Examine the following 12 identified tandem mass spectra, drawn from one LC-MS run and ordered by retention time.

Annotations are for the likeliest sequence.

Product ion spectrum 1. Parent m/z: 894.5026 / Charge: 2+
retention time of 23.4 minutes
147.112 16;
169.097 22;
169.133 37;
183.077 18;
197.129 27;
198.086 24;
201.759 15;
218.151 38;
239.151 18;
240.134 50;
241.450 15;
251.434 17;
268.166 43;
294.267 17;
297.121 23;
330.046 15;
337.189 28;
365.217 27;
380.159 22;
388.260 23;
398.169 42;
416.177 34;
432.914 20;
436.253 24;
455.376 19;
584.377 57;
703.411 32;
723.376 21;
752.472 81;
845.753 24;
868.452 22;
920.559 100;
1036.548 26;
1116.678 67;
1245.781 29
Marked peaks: [(147.112, "y1 +K"), (218.151, "y2 +A"), (388.260, "y4 +AV"), (584.377, "y6 +PV"), (752.472, "y8 +PA"), (920.559, "y10 +PA"), (1116.678, "y12 +PV"), (416.177, "b4"), (868.452, "b8"), (1036.548, "b10 +PA"), (183.077, "b2-H2O"), (297.121, "b3-H2O"), (398.169, "b4-H2O"), (169.097, "PA internal"), (169.133, "PV-CO internal"), (197.129, "PV internal"), (240.134, "APA internal"), (268.166, "VPA internal"), (337.189, "PAPA internal"), (365.217, "PVPA internal"), (436.253, "PAPVA internal")]
Proposed peptides:
* EANTQKPVPAPAPVAVAK (good, 90%)

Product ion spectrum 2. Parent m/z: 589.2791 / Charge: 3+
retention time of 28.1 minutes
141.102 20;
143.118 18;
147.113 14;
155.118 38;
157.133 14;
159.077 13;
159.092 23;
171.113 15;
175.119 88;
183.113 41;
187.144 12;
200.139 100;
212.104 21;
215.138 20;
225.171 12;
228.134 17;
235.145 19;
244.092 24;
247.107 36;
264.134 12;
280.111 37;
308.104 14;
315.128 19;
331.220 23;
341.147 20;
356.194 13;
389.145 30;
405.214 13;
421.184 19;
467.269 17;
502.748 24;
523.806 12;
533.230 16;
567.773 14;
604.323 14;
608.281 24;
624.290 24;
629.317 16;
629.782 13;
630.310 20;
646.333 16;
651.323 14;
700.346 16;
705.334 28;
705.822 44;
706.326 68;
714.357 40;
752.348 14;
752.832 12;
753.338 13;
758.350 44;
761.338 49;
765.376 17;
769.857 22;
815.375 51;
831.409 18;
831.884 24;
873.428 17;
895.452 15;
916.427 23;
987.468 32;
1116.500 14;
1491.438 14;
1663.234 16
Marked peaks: [(175.119, "y1 +R"), (331.220, "y2 +R"), (646.333, "y4 +WE"), (502.748, "y8++"), (624.290, "y10++ +NE"), (705.822, "y11++ +Y"), (769.857, "y12++ +Q"), (228.134, "b2 +NL"), (356.194, "b3 +Q"), (629.317, "y4-NH3"), (758.350, "y5-NH3"), (987.468, "y8-NH3"), (1116.500, "y9-NH3"), (761.338, "y12-NH3++"), (815.375, "b7-H2O"), (916.427, "b8-H2O"), (200.139, "a2"), (315.128, "NEA internal"), (405.214, "LQY internal"), (159.092, "imm. W"), (706.326, "y11++ M+1")]
Proposed peptides:
* NLQYNEATGEWERR (firm, 99%)

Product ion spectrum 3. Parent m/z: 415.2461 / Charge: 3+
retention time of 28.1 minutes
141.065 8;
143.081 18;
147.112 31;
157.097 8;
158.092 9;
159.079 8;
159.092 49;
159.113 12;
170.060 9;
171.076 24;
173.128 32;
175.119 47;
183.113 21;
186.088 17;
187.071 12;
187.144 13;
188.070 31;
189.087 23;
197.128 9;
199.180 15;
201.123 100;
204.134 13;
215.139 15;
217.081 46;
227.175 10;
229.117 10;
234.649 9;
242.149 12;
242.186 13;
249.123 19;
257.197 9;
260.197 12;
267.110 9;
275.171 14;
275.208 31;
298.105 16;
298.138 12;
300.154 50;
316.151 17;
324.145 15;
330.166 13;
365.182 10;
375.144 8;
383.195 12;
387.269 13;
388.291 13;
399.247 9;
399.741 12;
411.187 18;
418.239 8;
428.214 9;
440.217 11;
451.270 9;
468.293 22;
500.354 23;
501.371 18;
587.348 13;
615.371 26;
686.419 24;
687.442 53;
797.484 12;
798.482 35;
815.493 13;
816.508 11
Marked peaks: [(147.112, "y1 +K"), (275.208, "y2 +K"), (388.291, "y3 +L"), (501.371, "y4 +L"), (687.442, "y6 +GE"), (815.493, "y7 +Q"), (201.123, "b2 +VT"), (316.151, "b3 +D"), (257.197, "y2-H2O"), (797.484, "y7-H2O"), (798.482, "y7-NH3"), (399.247, "y7-H2O++"), (399.741, "y7-NH3++"), (183.113, "b2-H2O"), (298.138, "b3-H2O"), (173.128, "a2"), (300.154, "GEL internal"), (330.166, "TDL internal"), (428.214, "LQGE internal")]
Proposed peptides:
* VTDLQGELLKK (firm, 99%)

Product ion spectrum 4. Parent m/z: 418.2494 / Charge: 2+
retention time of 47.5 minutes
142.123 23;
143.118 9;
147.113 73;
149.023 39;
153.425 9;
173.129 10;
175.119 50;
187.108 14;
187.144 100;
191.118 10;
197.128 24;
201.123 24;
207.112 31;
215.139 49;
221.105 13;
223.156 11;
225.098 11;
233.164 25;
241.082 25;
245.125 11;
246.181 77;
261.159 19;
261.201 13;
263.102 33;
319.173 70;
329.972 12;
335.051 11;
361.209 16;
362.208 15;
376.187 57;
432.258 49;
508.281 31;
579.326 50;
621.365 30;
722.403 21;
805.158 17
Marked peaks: [(147.113, "y1 +K"), (246.181, "y2 +V"), (722.403, "y6"), (261.159, "b2 +LF"), (362.208, "b3 +T"), (233.164, "a2")]
Proposed peptides:
* LFTDLVK (good, 95%)

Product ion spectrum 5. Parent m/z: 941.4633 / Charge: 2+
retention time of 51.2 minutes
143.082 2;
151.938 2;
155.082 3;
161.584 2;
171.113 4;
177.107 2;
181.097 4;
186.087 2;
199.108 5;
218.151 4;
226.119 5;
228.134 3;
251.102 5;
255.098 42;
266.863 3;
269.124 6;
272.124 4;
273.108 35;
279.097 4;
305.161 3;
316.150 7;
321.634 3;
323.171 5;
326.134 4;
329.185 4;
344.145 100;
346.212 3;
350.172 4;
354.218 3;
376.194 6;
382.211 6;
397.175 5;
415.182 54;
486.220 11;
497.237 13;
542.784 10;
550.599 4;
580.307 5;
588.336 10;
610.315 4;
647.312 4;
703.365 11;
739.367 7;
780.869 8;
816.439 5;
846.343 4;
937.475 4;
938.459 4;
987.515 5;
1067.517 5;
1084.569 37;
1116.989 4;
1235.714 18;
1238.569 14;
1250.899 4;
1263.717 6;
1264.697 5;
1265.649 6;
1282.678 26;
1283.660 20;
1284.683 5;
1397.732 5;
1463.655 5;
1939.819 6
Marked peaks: [(218.151, "y2 +AK"), (346.212, "y3 +Q"), (588.336, "y5 +LE"), (703.365, "y6 +D"), (816.439, "y7 +L"), (987.515, "y9 +GN"), (1084.569, "y10 +P"), (542.784, "y10++"), (1282.678, "y12 +PT"), (273.108, "b2 +[Acetyl]-TE"), (344.145, "b3 +A"), (415.182, "b4 +A"), (486.220, "b5 +A"), (329.185, "y3-NH3"), (1265.649, "y12-NH3"), (255.098, "b2-H2O"), (326.134, "b3-H2O"), (397.175, "b4-H2O"), (316.150, "a3"), (143.082, "AA internal"), (155.082, "PG internal"), (171.113, "PT-CO internal"), (181.097, "PT-H2O internal"), (186.087, "AN internal"), (199.108, "PT internal"), (228.134, "NL internal"), (269.124, "PGN internal"), (272.124, "EAA internal"), (382.211, "PGNL internal"), (497.237, "PGNLD internal"), (580.307, "PTPGNL internal")]
Proposed peptides:
* [Acetyl]-TEAAANPTPGNLDLEQAK (firm, 99%)

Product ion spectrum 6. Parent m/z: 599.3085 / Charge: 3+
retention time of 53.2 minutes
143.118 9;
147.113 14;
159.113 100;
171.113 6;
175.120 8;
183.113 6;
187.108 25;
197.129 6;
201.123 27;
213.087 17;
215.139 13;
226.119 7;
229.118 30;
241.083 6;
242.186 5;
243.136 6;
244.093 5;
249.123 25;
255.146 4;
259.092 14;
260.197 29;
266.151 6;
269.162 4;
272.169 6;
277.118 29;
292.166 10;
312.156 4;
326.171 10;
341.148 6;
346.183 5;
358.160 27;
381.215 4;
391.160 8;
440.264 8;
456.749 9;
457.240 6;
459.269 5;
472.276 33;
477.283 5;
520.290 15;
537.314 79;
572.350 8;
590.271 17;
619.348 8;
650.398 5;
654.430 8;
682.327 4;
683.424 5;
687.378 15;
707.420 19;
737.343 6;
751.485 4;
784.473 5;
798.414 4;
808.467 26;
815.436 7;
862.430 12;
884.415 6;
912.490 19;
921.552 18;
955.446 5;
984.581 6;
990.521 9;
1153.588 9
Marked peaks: [(147.113, "y1 +K"), (260.197, "y2 +L"), (472.276, "y4 +PD"), (619.348, "y5 +F"), (862.430, "y7 +NE"), (990.521, "y8 +K"), (1153.588, "y9 +Y"), (187.108, "b2 +SV"), (242.186, "y2-H2O"), (159.113, "a2"), (326.171, "PDL internal"), (358.160, "VEE internal"), (391.160, "NEF internal")]
Proposed peptides:
* SVVEEVYKNEFPDLK (firm, 99%)

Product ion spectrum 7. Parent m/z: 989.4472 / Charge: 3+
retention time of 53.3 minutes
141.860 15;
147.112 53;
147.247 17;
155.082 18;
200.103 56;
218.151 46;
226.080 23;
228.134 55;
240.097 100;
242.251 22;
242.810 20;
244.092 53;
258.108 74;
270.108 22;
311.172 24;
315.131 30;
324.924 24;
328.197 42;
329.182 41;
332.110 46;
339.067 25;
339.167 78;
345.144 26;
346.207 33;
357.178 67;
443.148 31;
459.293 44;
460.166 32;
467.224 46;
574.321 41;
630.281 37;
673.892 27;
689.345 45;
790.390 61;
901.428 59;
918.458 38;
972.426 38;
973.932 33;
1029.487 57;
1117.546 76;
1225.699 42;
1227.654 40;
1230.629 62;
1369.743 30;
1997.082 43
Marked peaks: [(147.112, "y1 +K"), (218.151, "y2 +A"), (346.207, "y3 +Q"), (459.293, "y4 +I"), (574.321, "y5 +D"), (689.345, "y6 +D"), (790.390, "y7 +T"), (918.458, "y8 +Q"), (1117.546, "y10 +AQ"), (1230.629, "y11 +L"), (258.108, "b2 +EQ"), (357.178, "b3 +V"), (328.197, "y3-H2O"), (901.428, "y8-NH3"), (1029.487, "y9-NH3"), (240.097, "b2-H2O"), (339.167, "b3-H2O"), (467.224, "b4-H2O"), (630.281, "b5-H2O"), (329.182, "a3"), (200.103, "QA internal"), (228.134, "QV internal"), (244.092, "DQ internal"), (315.131, "DQA internal"), (332.110, "TDD internal"), (460.166, "QTDD internal")]
Proposed peptides:
* EQVQYEGGMDDVDQAALAQQTDDIQAK (good, 90%)

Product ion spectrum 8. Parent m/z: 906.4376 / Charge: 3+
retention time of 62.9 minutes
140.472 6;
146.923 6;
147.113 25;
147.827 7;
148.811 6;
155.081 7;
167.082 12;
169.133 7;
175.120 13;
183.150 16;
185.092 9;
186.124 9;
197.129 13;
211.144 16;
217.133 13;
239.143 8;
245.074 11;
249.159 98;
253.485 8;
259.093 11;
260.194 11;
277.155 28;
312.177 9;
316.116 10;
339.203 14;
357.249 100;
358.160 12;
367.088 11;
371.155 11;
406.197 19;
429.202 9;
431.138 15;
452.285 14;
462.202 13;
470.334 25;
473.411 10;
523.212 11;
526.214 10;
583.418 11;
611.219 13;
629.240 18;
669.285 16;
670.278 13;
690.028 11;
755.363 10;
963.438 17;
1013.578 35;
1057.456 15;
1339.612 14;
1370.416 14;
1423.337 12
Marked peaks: [(147.113, "y1 +K"), (260.194, "y2 +L"), (357.249, "y3 +P"), (470.334, "y4 +L"), (583.418, "y5 +L"), (277.155, "b2 +YI"), (406.197, "b3 +E"), (963.438, "b8"), (249.159, "a2"), (155.081, "PG internal"), (183.150, "LP-CO internal"), (186.124, "GK internal"), (211.144, "LP internal"), (259.093, "EE internal"), (316.116, "DAE internal"), (358.160, "ELD internal"), (371.155, "PGTD internal"), (431.138, "DAED internal"), (629.240, "PGTDEE internal")]
Proposed peptides:
* YIEENGKEPGTDEELDAEDLLPLK (good, 90%)

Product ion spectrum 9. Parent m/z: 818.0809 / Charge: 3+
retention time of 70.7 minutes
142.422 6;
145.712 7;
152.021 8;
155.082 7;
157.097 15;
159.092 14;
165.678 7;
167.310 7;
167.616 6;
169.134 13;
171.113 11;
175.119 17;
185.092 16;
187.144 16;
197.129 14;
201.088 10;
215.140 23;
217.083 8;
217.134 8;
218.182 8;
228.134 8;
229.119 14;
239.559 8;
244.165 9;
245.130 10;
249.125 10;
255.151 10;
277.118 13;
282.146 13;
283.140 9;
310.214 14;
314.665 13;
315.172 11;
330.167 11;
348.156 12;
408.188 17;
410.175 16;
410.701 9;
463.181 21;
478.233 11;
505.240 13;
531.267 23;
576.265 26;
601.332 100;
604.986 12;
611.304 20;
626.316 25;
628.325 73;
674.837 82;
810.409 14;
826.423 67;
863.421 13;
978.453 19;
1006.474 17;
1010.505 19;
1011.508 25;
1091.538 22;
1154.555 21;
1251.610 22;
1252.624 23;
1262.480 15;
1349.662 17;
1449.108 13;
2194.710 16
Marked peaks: [(175.119, "y1 +R"), (531.267, "y4 +PVC[Carbamidomethyl]"), (628.325, "y5 +P"), (314.665, "y5++"), (826.423, "y7 +PT"), (1010.505, "y9 +PS"), (1154.555, "y11 +SG"), (1251.610, "y12 +P"), (626.316, "y12++"), (674.837, "y13++ +P"), (229.119, "b2 +LD"), (576.265, "b5 +FEA"), (611.304, "y5-NH3"), (282.146, "SPP internal"), (348.156, "FEA internal"), (463.181, "DFEA internal"), (1252.624, "y12 M+1")]
Proposed peptides:
* LDFEAIQSLSPPSGPSPTPPVC[Carbamidomethyl]R (good, 90%)

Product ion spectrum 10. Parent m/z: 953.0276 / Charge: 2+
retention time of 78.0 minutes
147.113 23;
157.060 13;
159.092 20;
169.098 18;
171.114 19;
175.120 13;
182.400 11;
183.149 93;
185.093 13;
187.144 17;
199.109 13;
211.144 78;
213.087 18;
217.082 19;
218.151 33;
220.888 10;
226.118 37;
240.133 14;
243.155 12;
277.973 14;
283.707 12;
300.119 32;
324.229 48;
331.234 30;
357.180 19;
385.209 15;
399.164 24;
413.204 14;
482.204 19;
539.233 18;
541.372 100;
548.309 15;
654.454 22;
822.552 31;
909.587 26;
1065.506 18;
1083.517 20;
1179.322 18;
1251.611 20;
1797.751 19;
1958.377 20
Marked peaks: [(147.113, "y1 +K"), (218.151, "y2 +A"), (331.234, "y3 +L"), (541.372, "y5 +PI"), (654.454, "y6 +L"), (822.552, "y8 +PA"), (909.587, "y9 +S"), (199.109, "b2 +TP"), (1083.517, "b10"), (1251.611, "b12 +PA"), (1065.506, "b10-H2O"), (171.114, "a2"), (324.229, "LPI internal"), (159.092, "imm. W")]
Proposed peptides:
* TPQPDWGTISPALPILAK (good, 90%)

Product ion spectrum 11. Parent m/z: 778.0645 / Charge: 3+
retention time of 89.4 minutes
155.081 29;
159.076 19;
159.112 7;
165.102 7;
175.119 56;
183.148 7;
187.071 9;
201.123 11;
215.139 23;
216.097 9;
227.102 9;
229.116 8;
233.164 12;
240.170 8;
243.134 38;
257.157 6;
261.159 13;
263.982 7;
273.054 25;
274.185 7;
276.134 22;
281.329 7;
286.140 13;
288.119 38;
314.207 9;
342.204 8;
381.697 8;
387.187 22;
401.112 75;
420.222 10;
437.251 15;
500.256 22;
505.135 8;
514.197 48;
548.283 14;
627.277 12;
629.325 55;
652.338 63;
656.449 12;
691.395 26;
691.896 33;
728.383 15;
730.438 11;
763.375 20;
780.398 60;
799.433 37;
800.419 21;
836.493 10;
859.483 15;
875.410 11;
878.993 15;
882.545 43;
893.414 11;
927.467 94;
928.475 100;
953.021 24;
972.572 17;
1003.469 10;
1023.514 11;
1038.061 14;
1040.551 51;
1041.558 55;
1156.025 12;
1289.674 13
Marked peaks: [(175.119, "y1 +R"), (274.185, "y2 +V"), (437.251, "y3 +Y"), (652.338, "y5 +SQ"), (780.398, "y6 +Q"), (927.467, "y7 +F"), (1040.551, "y8 +I"), (159.076, "b2 +TG"), (288.119, "b3 +E"), (387.187, "b4 +V"), (257.157, "y2-NH3"), (420.222, "y3-NH3"), (548.283, "y4-NH3"), (763.375, "y6-NH3"), (381.697, "y6-H2O++"), (629.325, "b6-H2O"), (1003.469, "b10-H2O"), (286.140, "GEV internal"), (314.207, "SLI internal"), (342.204, "EVL internal"), (928.475, "y7 M+1"), (1041.558, "y8 M+1")]
Proposed peptides:
* TGEVLFDTSAASLIFQSQYVR (firm, 99%)

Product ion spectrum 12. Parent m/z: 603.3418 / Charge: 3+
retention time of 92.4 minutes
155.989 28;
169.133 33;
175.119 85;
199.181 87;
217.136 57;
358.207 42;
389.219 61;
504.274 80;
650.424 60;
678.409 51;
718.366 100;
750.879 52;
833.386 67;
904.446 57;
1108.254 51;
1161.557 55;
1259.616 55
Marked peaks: [(175.119, "y1 +R"), (504.274, "y4 +ESI"), (718.366, "y6 +DV"), (833.386, "y7 +D"), (904.446, "y8 +A"), (1161.557, "y11 +SGL"), (358.207, "y3-NH3"), (199.181, "a2")]
Proposed peptides:
* IIPPILSGLADDVESIR (good, 90%)

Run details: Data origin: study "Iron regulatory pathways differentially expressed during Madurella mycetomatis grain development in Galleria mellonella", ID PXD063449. Species: Madurella mycetomatis. Madurella mycetomatis grain formation was studied in a Galleria mellonella larval infection model by transcriptomics. The sample: strain: MM55; material: mycelia; treatment: iron limitation; time: 7 days; medium: iron-deplete yeast nitrogen base with glucose and glutamine, pH 6.5; extract: SDS lysate, FASP tryptic digest. Proteolysis was carried out with trypsin. Acquisition details: instrument Q Exactive, fragmentation HCD.